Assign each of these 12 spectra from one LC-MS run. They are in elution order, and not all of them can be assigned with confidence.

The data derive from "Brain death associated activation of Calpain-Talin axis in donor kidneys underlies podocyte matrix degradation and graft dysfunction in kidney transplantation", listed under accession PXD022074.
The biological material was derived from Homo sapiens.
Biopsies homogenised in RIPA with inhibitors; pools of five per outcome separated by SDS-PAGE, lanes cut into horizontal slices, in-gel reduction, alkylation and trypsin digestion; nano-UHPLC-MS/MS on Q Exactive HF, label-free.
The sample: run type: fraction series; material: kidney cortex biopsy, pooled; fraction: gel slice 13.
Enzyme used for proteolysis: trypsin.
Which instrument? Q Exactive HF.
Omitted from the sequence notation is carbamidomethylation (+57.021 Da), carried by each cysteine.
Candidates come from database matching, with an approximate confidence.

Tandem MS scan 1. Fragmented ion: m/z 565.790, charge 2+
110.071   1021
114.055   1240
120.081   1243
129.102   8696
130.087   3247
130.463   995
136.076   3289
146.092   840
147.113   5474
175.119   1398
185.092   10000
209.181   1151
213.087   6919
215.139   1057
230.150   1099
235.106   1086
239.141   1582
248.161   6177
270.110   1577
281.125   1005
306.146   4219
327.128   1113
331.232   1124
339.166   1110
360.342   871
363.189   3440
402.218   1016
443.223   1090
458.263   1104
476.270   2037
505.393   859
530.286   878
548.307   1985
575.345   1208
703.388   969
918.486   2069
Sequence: (+26.02)-ADGGTQVIDTK
Match confidence: 90%
Alternative assignments: none
Annotated peaks:
* 129.102 = y1-18
* 130.087 = y1-17
* 147.113 = y1
* 185.092 = a2
* 213.087 = b2
* 230.150 = y2-18
* 248.161 = y2
* 270.110 = b3
* 327.128 = b4
* 363.189 = y3
* 458.263 = y4-18
* 476.270 = y4
* 575.345 = y5
* 703.388 = y6
* 918.486 = y9

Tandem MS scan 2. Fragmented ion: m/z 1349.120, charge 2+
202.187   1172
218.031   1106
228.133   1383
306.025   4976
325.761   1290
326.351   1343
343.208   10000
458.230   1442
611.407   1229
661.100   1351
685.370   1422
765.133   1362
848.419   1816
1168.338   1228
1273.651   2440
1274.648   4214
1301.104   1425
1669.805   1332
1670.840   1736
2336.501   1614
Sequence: GAVFEGCGM(+15.99)TPNANPSQIYNIDPAR isolated at M+2
Match confidence: 90%
Alternative assignments: none
Molecular formula: C114H175N33O39S2
Annotated peaks:
* 228.133 = b3
* 343.208 = y3
* 458.230 = y4
* 685.370 = y6
* 848.419 = y7
* 1273.651 = y11
* 1274.648 = y11 13C
* 1669.805 = y15

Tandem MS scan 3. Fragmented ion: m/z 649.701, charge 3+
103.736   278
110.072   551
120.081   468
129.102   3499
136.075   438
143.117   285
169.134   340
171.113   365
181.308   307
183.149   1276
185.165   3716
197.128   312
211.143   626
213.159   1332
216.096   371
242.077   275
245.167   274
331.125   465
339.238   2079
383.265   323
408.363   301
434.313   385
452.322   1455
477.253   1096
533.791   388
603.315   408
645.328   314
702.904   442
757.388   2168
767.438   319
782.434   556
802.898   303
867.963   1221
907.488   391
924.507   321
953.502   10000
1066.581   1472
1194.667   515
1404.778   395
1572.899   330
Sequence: VLDSGAPIKIPVGPET(+27.99)LGR
Match confidence: 35%
Alternative assignments: none
Annotated peaks:
* 143.117 = internal LG-28
* 169.134 = internal PV-28
* 171.113 = internal LG
* 183.149 = internal PI-28
* 185.165 = a2
* 197.128 = internal PV
* 211.143 = internal PI
* 213.159 = b2
* 216.096 = internal SGA
* 331.125 = internal DSGA
* 339.238 = internal PIK
* 452.322 = internal PIKI
* 477.253 = y9(2+)
* 533.791 = y10(2+)
* 603.315 = y5
* 702.904 = y13(2+)
* 757.388 = y7
* 867.963 = y17(2+)
* 924.507 = y18(2+)
* 953.502 = y9
* 1066.581 = y10
* 1194.667 = y11

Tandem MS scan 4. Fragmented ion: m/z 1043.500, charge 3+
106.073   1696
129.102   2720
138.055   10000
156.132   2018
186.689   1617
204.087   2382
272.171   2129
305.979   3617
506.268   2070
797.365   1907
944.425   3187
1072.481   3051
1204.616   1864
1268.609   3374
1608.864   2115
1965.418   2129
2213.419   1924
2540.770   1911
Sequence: AKLTEQVFNEAPGISCNPVQGAM(+15.99)YSFPR isolated at M+1
Match confidence: 20%
Alternative assignments: AKLTEQVFN(+0.98)EAPGISCNPVQGAM(+15.99)YSFPR (confidence 20%); AKLTEQVFNEAPGISCN(+0.98)PVQGAM(+15.99)YSFPR (confidence 15%)
Annotated peaks (top candidate):
* 272.171 = y2
* 506.268 = y4
* 944.425 = y8
* 1072.481 = y9
* 1268.609 = y11

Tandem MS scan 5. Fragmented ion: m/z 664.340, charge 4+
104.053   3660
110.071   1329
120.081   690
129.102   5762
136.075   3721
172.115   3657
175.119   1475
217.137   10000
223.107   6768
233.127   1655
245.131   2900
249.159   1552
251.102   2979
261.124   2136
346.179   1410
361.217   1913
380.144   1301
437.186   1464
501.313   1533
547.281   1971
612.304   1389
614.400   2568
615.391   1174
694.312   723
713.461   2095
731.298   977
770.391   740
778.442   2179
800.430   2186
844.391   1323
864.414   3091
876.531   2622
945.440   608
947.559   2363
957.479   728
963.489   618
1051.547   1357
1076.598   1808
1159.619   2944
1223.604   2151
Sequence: MLTPAFHYDILKPYVGLM(+15.99)ADSVR isolated at M+1
Match confidence: 90%
Alternative assignments: none
Molecular formula: C122H189N29O33S2
Annotated peaks:
* 104.053 = Imm-M
* 110.071 = Imm-H
* 120.081 = Imm-F
* 136.075 = Imm-Y
* 175.119 = y1
* 217.137 = a2
* 233.127 = internal PY-28
* 245.131 = b2
* 261.124 = internal PY
* 346.179 = b3
* 361.217 = y3
* 547.281 = y5
* 612.304 = y11(2+)
* 694.312 = y6
* 864.414 = y8
* 963.489 = y9
* 1223.604 = y11

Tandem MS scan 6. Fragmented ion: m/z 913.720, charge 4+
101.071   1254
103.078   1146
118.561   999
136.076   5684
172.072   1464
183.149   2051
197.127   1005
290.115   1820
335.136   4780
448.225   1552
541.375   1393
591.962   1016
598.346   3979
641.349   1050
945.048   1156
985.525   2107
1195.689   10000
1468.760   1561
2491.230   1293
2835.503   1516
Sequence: GNYLVDVDGNRM(+15.99)LDLYSQISSVPIGYSHPALLK isolated at M+1
Match confidence: 50%
Alternative assignments: GNYLVDVDGN(+0.98)RM(+15.99)LDLYSQISSVPIGYSHPALLK (confidence 5%)
Annotated peaks (top candidate):
* 101.071 = Imm-Q
* 136.076 = Imm-Y
* 172.072 = b2
* 197.127 = internal VP
* 335.136 = b3
* 448.225 = b4
* 541.375 = y5
* 598.346 = y11(2+)
* 1195.689 = y11

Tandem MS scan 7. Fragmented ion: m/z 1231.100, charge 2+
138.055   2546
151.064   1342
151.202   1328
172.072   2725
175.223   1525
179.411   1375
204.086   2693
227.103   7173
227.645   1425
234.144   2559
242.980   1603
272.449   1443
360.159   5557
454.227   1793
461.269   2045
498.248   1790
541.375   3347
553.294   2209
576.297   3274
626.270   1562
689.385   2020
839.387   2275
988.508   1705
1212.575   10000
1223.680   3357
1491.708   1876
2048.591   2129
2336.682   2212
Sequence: NGDPELNVIQNYN(+0.98)EGIIDNLSK isolated at M+1
Match confidence: 40%
Alternative assignments: NGDPELNVIQN(+0.98)YNEGIIDNLSK isolated at M+1 (confidence 35%); NGDPELNVIQNYNEGIIDNLSK isolated at M+2 (confidence 5%)
Annotated peaks (top candidate):
* 172.072 = b2
* 234.144 = y2
* 454.227 = internal PELN
* 461.269 = y4
* 553.294 = internal PELNV
* 576.297 = y5
* 626.270 = b6
* 689.385 = y6
* 839.387 = b8
* 1491.708 = y13-17

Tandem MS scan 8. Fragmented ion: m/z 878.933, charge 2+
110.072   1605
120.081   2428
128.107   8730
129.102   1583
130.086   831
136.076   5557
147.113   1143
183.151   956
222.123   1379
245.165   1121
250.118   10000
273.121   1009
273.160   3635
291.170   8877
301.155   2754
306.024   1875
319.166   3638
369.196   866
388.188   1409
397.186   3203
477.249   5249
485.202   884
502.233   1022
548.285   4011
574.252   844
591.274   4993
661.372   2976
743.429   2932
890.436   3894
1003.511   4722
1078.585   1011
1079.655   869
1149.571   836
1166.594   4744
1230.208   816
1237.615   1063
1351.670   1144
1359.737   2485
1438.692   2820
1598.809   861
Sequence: (+42.01)-LYSNAYLNDLAGCIK
Match confidence: 65%
Alternative assignments: none
Annotated peaks:
* 128.107 = a1
* 129.102 = y1-18
* 130.086 = y1-17
* 136.076 = Imm-Y
* 147.113 = y1
* 273.121 = internal SNA
* 291.170 = a2
* 301.155 = b2-18
* 319.166 = b2
* 388.188 = b3-18
* 477.249 = y4
* 502.233 = b4-18
* 548.285 = y5
* 574.252 = b5-17
* 591.274 = b5
* 661.372 = y6
* 890.436 = y8
* 1003.511 = y9
* 1149.571 = y10-17
* 1166.594 = y10
* 1237.615 = y11
* 1351.670 = y12
* 1438.692 = y13

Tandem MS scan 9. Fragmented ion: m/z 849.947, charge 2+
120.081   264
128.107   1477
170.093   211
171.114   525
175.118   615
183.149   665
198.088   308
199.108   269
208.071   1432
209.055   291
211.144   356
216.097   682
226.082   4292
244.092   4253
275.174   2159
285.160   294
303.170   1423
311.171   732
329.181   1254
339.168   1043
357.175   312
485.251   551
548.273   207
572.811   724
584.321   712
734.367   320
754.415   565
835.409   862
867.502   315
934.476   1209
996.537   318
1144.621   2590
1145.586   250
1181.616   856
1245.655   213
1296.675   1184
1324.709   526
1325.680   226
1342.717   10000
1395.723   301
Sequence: (+42.01)-NSLPTPIVTWLMER
Match confidence: 90%
Alternative assignments: none
Molecular formula: C77H123N19O22S
Annotated peaks:
* 171.114 = internal PT-28
* 175.118 = y1
* 183.149 = internal LP-28
* 199.108 = internal PT
* 211.144 = internal LP
* 216.097 = a2
* 226.082 = b2-18
* 244.092 = b2
* 329.181 = a3
* 339.168 = b3-18
* 357.175 = b3
* 572.811 = y9(2+)
* 734.367 = y5
* 835.409 = y6
* 934.476 = y7
* 1144.621 = y9
* 1245.655 = y10
* 1324.709 = y11-18
* 1325.680 = y11-17
* 1342.717 = y11
* 1395.723 = b12

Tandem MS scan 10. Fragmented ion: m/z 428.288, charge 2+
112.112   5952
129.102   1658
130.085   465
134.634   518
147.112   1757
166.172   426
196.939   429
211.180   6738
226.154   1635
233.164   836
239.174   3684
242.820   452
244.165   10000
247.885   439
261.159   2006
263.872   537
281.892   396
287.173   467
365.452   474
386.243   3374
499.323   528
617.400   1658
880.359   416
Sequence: (+26.02)-VLFLIPK
Match confidence: 90%
Alternative assignments: none
Annotated peaks:
* 129.102 = y1-18
* 130.085 = y1-17
* 147.112 = y1
* 211.180 = a2
* 226.154 = y2-18
* 233.164 = internal LF-28
* 239.174 = b2
* 244.165 = y2
* 261.159 = internal LF
* 386.243 = b3
* 499.323 = b4
* 617.400 = y5

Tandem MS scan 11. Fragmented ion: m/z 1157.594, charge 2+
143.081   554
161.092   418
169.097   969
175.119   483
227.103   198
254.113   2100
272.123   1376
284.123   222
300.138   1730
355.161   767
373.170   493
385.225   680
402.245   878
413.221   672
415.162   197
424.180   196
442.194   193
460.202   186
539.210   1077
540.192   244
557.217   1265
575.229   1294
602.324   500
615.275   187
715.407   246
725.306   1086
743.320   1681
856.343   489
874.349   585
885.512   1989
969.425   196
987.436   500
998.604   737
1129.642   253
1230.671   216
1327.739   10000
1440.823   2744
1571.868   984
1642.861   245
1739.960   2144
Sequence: (+42.01)-TQTSDPAMLPTMIGLLAEAGVR
Match confidence: 85%
Alternative assignments: none
Molecular formula: C99H168N26O33S2
Annotated peaks:
* 169.097 = internal PA
* 175.119 = y1
* 254.113 = b2-18
* 272.123 = b2
* 284.123 = internal DPA
* 300.138 = internal PAM
* 355.161 = b3-18
* 373.170 = b3
* 385.225 = y4-17
* 402.245 = y4
* 413.221 = internal PAML
* 415.162 = internal DPAM
* 442.194 = b4-18
* 460.202 = b4
* 557.217 = b5-18
* 575.229 = b5
* 602.324 = y6
* 715.407 = y7
* 725.306 = b7-18
* 743.320 = b7
* 856.343 = b8-18
* 874.349 = b8
* 885.512 = y9
* 969.425 = b9-18
* 987.436 = b9
* 998.604 = y10
* 1129.642 = y11
* 1230.671 = y12
* 1327.739 = y13
* 1440.823 = y14
* 1571.868 = y15
* 1739.960 = y17

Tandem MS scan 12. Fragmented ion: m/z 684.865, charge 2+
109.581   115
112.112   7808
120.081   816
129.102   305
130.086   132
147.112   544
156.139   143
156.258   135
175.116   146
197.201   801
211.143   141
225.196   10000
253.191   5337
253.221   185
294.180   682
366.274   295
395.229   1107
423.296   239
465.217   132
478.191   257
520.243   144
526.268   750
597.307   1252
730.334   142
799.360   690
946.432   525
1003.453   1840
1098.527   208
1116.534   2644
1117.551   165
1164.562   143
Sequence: (+26.02)-LLLGFSDAMTFK
Match confidence: 40%
Alternative assignments: (+26.02)-ILLGFSDAMTFK (confidence 40%)
Annotated peaks (top candidate):
* 112.112 = a1
* 120.081 = Imm-F
* 129.102 = y1-18
* 130.086 = y1-17
* 147.112 = y1
* 225.196 = a2
* 253.191 = b2
* 294.180 = y2
* 366.274 = b3
* 395.229 = y3
* 423.296 = b4
* 526.268 = y4
* 597.307 = y5
* 799.360 = y7
* 946.432 = y8
* 1003.453 = y9
* 1098.527 = y10-18
* 1116.534 = y10